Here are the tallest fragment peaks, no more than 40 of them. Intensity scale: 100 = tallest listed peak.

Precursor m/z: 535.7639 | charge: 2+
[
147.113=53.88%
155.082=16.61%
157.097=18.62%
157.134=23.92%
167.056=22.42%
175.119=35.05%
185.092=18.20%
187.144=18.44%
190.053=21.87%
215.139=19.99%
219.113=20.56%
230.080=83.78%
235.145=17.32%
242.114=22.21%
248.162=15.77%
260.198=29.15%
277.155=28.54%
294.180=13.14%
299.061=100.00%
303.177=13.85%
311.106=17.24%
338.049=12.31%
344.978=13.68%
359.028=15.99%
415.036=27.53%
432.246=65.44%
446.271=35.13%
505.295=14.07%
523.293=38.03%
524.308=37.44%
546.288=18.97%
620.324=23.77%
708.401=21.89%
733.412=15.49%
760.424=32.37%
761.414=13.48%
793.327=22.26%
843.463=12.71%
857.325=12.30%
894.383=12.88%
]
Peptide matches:
1. YM(+15.99)TLNPSTK | 99%
Mods: oxidation on M2
Chemical formula: C46H75N11O16S
Calculated mass: 1069.5114 Da
Share of listed intensity explained: 20%
Backbone bonds with an ion: 5 of 8
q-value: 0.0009
Protein match: Tyrosine-protein kinase BAZ1B (BAZ1B, Q9UIG0)
Neutral mass: 1069.513 Da
Stretches of unproven order: Y1-M2, T3-L4, P6-S7
Assignments:
147.113  y1
248.162  y2
311.106  b2
432.246  y4
546.288  y5
760.424  y7
843.463  y8-CH4SO

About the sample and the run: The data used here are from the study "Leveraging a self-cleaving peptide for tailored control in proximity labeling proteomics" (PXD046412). The sample was prepared from Homo sapiens. Experimental condition: material: cells; extract: streptavidin pull-down of biotinylated proteins. enzyme=trypsin. Instrument: Q Exactive HF. Fragments with a clear isotope pattern were recalculated as singly charged ions.